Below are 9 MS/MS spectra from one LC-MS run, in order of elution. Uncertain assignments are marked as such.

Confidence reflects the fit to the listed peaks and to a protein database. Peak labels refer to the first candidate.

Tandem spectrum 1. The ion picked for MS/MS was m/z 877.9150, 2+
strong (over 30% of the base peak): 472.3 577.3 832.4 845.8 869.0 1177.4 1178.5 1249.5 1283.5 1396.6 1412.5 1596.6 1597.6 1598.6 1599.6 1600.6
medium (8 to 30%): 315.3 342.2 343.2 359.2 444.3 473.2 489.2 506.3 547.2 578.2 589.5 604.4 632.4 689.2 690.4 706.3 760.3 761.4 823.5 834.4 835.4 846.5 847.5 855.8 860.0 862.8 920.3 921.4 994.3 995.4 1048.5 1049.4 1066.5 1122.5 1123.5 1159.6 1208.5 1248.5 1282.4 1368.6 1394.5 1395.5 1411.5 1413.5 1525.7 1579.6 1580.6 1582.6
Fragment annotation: y3 359.2, y4 506.3, y5 577.3, y6 706.3, y7 834.4, y8 994.3, y10 1122.5, y11 1282.4, y12 1411.5, b1 343.2, b2 472.3, b3 632.4, b4 689.2, b5 760.3, b6 920.3, b7 1048.5, b8 1177.4, b9 1248.5, b10 1395.5, b12 1579.6, y3-17 342.2, y12-17 1394.5, b8-18 1159.6, a1 315.3, a2 444.3, a3 604.4, b2 isotope 473.2, y5 isotope 578.2
Rank 1: (tmt)-LEC(cam)GAC(cam)QEAFPSR picked at isotope +1
Confidence: 0.60
Runners-up: (tmt)-LEC(cam)GAC(cam)Q(deam)EAFPSR (confidence 0.35)
A deamidated peptide is hard to tell from a heavier isotope of the unmodified one.

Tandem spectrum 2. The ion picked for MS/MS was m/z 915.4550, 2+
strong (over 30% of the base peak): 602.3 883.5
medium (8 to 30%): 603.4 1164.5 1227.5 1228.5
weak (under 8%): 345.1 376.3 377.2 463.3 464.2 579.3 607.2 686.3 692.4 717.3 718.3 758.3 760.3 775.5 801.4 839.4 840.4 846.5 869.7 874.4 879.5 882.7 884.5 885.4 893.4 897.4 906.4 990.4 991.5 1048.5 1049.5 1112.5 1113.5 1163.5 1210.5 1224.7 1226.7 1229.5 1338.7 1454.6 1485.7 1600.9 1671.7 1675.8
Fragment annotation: y1 376.3, y3 602.3, y4 717.3, b8 1112.5, b9 1227.5, y1 isotope 377.2, y3 isotope 603.4, y4 isotope 718.3
Rank 1: (tmt)-DFSLM(ox)ASDDPEK(tmt) picked at isotope +1
Confidence: 0.99
Mods: a TMT 6/10/11-plex tag on the N-terminus, oxidation on M5 and a TMT 6/10/11-plex tag on K12 | Chemical formula: C73[13C]8H127N15[15N]2O28S | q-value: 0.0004

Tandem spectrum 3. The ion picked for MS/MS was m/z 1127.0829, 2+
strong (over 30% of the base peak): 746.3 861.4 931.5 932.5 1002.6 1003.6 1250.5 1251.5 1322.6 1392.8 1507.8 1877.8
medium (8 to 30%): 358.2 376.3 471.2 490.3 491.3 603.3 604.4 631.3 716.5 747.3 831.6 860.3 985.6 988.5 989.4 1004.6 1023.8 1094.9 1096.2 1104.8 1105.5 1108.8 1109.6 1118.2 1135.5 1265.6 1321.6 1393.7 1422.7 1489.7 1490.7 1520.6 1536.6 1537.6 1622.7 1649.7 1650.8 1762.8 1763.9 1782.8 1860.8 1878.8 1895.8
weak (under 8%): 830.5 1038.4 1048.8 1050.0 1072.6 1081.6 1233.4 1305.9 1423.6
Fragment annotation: y1 376.3, y2 490.3, y3 603.3, y4 716.5, y5 831.6, y7 1003.6, y9 1265.6, y10 1322.6, y11 1393.7, y12 1507.8, y13 1622.7, y14 1782.8, y15 1895.8, b1 358.2, b2 471.2, b3 631.3, b4 746.3, b5 860.3, b6 931.5, b7 988.5, b8 1135.5, b9 1250.5, b10 1321.6, b11 1422.7, b12 1537.6, b13 1650.8, b14 1763.9, b15 1877.8, y7-18 985.6, y12-18 1489.7, y12-17 1490.7, b9-17 1233.4, b12-17 1520.6, b15-17 1860.8, prec-18^2+ 1118.2, b4 isotope 747.3, b7 isotope 989.4, y7 isotope 1004.6, b9 isotope 1251.5, b11 isotope 1423.6
Rank 1: (tmt)-QLC(cam)DNAGFDATN(deam)ILNK(tmt)
Confidence: 0.95
Mods: a TMT 6/10/11-plex tag on the N-terminus, carbamidomethylation on C3, deamidation on N12 and a TMT 6/10/11-plex tag on K16 | Chemical formula: C91[13C]8H159N23[15N]2O32S | Mass error: -0.0 ppm | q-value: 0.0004

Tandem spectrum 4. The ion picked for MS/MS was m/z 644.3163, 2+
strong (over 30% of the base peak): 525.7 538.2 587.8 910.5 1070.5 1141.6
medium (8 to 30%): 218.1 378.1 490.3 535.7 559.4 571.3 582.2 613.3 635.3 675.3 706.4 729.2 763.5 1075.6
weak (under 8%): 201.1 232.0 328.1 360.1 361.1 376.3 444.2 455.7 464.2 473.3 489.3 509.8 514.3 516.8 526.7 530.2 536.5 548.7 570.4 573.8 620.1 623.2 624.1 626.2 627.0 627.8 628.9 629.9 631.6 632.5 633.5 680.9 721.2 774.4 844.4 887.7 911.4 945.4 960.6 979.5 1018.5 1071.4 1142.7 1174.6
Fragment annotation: y2 218.1, y3 378.1, y5 582.2, y6 729.2, y7 844.4, y8 945.4, b2 444.2, b3 559.4, b4 706.4, b5 763.5, b6 910.5, b7 1070.5, b8 1141.6, y2-17 201.1, y3-18 360.1, prec-18^2+ 635.3, b6 isotope 911.4, b7 isotope 1071.4, b8 isotope 1142.7
Rank 1: (tmt)-LTDFGFC(cam)AQ
Confidence: 0.99
Mods: a TMT 6/10/11-plex tag on the N-terminus and carbamidomethylation on C7 | Chemical formula: C55[13C]4H87N12[15N]O17S | Mass error: +1.0 ppm | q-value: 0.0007

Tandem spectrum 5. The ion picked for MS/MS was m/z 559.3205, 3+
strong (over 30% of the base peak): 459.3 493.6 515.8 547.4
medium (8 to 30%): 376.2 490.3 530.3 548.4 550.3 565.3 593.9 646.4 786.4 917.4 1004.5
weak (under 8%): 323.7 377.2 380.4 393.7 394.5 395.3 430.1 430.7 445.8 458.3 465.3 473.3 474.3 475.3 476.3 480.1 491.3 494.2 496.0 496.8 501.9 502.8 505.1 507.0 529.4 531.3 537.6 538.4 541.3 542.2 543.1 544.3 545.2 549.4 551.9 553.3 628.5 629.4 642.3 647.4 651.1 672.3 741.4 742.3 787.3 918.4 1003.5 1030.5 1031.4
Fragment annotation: y1 376.2, y2 490.3, y3 547.4, y4 646.4, y5^2+ 380.4, y6^2+ 445.8, y7 1004.5, y7^2+ 502.8, b4 672.3, b5 786.4, b5^2+ 393.7, b6 917.4, b6^2+ 459.3, b7 1030.5, b7^2+ 515.8, b8^2+ 565.3, b9^2+ 593.9, y2-17 473.3, y3-17 530.3, y4-17 629.4, y1 isotope 377.2, y2 isotope 491.3, y3-17 isotope 531.3, y3 isotope 548.4, y4 isotope 647.4, b5 isotope 787.3, b6 isotope 918.4, b7 isotope 1031.4
Rank 1: (tmt)-N(deam)DIVNMLVGNK(tmt)
Confidence: 0.95
Mods: a TMT 6/10/11-plex tag on the N-terminus, deamidation on N1 and a TMT 6/10/11-plex tag on K11 | Chemical formula: C67[13C]8H128N16[15N]2O22S | Mass error: +1.0 ppm

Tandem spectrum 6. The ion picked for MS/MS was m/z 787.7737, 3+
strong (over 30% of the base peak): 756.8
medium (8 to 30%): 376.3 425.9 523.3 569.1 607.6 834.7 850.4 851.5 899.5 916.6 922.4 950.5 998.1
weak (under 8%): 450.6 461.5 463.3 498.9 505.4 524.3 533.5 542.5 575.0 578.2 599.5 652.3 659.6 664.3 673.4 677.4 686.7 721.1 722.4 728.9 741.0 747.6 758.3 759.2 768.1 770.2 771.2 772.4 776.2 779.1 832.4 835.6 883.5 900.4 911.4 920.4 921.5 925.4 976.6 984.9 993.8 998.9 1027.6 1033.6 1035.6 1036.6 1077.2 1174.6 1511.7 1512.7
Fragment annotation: y1 376.3, y2 523.3, y3 652.3, y5 850.4, y5^2+ 425.9, y6 921.5, y7 1035.6, y8^2+ 575.0, b6 899.5, b7 1027.6, b9^2+ 607.6, b12 1511.7, b12^2+ 756.8, y2 isotope 524.3, b6 isotope 900.4, y7 isotope 1036.6
Rank 1: (tmt)-VQLDTIQGELNAPTQ(deam)FK(tmt)
Confidence: 0.98
Mods: a TMT 6/10/11-plex tag on the N-terminus, deamidation on Q15 and a TMT 6/10/11-plex tag on K17 | Chemical formula: C100[13C]8H175N23[15N]2O33 | Mass error: -0.0 ppm | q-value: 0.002

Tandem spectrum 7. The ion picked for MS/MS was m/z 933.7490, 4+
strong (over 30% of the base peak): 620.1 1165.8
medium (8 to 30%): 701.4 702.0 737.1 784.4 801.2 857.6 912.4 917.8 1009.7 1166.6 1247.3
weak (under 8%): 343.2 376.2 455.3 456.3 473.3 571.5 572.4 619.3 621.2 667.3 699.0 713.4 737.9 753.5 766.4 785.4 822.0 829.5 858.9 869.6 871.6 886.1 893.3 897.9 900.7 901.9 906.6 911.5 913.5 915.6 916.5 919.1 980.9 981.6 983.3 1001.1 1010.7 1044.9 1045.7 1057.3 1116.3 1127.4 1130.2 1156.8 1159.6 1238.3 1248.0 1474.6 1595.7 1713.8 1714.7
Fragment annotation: y1 376.2, y2 473.3, y5 784.4, y6^2+ 571.5, y7^2+ 620.1, y8^2+ 701.4, y9^2+ 737.1, y10^2+ 801.2, b1 343.2, b4 713.4, b6 911.5, b8 1127.4, b14 1713.8, b15^2+ 886.1, b20^2+ 1165.8, b21^2+ 1247.3, y2-18 455.3, y5-18 766.4, b14^2+ or y11^2+ 857.6, y14^2+ or b17^2+ 1009.7, y5 isotope 785.4, b14 isotope 1714.7
Rank 1: (tmt)-ILPC(cam)PTSEDTADLAGC(cam)SLQAYPK(tmt)PDVPK(tmt) picked at isotope +1
Confidence: 0.98
Mods: a TMT 6/10/11-plex tag on the N-terminus, carbamidomethylation on C4, carbamidomethylation on C16, a TMT 6/10/11-plex tag on K23 and a TMT 6/10/11-plex tag on K28 | Chemical formula: C156[13C]12H271N36[15N]3O51S2 | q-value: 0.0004

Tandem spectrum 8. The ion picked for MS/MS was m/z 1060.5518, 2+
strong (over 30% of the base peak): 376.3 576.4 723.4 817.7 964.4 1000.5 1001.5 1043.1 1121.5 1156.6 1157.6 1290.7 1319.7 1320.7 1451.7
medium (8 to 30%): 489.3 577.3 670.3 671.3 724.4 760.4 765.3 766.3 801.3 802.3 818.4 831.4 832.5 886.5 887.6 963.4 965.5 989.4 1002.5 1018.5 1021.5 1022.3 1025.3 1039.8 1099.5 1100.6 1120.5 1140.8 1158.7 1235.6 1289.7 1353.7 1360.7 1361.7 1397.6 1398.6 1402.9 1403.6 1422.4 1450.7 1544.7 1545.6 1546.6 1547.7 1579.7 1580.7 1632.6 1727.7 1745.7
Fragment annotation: y1 376.3, y2 489.3, y3 576.4, y4 723.4, y5 886.5, y6 1000.5, y7 1099.5, y8 1156.6, y9 1319.7, y10 1450.7, y11 1579.7, b6 670.3, b7 801.3, b8 964.4, b9 1021.5, b10 1120.5, b12 1397.6, b13 1544.7, b15-17 1727.7, y3 isotope 577.3, y4 isotope 724.4, y6 isotope 1001.5
Rank 1: IAQDLEMYGVNYFSIK(tmt)
Confidence: 0.99
Mods: a TMT 6/10/11-plex tag on K16 | Chemical formula: C95[13C]4H151N20[15N]O28S | Mass error: +1.3 ppm | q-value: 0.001

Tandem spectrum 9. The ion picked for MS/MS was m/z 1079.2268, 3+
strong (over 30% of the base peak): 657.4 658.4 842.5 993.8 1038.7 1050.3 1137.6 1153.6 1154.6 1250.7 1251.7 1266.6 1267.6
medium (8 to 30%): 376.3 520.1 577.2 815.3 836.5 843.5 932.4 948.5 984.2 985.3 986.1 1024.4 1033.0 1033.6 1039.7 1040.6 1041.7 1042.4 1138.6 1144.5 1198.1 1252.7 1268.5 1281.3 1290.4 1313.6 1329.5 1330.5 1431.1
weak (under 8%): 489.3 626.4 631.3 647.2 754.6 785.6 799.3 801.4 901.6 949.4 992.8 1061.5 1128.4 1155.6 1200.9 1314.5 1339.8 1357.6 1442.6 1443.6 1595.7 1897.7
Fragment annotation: y1 376.3, y2 489.3, y4 657.4, y5 785.6, y6 842.5, y8 1038.7, y8^2+ 520.1, y9 1153.6, y9^2+ 577.2, y10 1252.7, y11 1339.8, y17^2+ 993.8, y18^2+ 1050.3, y21^2+ 1200.9, b5 836.5, b7 1024.4, b8 1137.6, b9 1250.7, b12 1595.7, b16^2+ 992.8, b17^2+ 1042.4, b20^2+ 1198.1, b22^2+ 1290.4, b25^2+ 1431.1, y13-18^2+ 754.6, b17-18^2+ 1033.0, b22-18^2+ 1281.3, b23-18^2+ 1329.5, y4 isotope 658.4, y6 isotope 843.5, y8 isotope 1039.7, b8 isotope 1138.6, y9 isotope 1154.6, b9 isotope 1251.7
Rank 1: (tmt)-TEFTQGMILPTM(ox)N(deam)GESVDPVGQPALK(tmt)
Confidence: 0.85
Mods: a TMT 6/10/11-plex tag on the N-terminus, oxidation on M12, deamidation on N13 and a TMT 6/10/11-plex tag on K26 | Chemical formula: C136[13C]8H233N31[15N]2O46S2 | Mass error: +0.9 ppm | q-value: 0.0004

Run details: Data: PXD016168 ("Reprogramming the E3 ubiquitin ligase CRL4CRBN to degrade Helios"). Taxon: Homo sapiens. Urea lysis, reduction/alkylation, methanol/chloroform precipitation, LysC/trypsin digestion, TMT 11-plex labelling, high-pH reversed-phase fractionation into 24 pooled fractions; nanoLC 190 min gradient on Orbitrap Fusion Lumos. The peptides result from digestion with trypsin. Which instrument and fragmentation? Orbitrap Fusion Lumos and CID. Expect fragment mass errors of up to 0.5 m/z.